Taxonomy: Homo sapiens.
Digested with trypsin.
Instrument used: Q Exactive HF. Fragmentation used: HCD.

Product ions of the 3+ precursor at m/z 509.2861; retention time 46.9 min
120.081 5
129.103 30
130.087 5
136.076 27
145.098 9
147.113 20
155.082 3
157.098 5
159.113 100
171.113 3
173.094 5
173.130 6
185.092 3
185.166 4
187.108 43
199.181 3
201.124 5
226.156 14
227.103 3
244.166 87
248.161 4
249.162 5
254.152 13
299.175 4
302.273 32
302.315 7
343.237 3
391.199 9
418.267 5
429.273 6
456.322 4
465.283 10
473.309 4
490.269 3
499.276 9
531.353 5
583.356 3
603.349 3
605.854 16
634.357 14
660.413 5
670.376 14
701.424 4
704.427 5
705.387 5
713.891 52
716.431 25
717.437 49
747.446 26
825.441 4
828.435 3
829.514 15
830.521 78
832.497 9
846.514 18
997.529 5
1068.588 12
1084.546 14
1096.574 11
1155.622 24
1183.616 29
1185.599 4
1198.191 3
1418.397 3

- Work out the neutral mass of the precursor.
  It comes to 1524.836 Da, via (m/z − 1.00728) × 3.

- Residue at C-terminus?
  Lysine (K).

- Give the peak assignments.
    129.103 y1-H2O
  130.087 y1-NH3
  147.113 y1
  159.113 a2
  187.108 b2
  226.156 y2-H2O
  244.166 y2
  343.237 y3
  605.854 y10 2+
  670.376 y11 2+
  713.891 y12 2+
  828.435 y7
  1155.622 a10
  1183.616 b10

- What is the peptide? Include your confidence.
  VSEIRLPEMQVPK (prob. 0.99)
Looks chimeric with: SVLGQLGITK/2 at m/z 508.31, with y2 248.161, y4 418.267, y5 531.353, y7 716.431, y8 829.514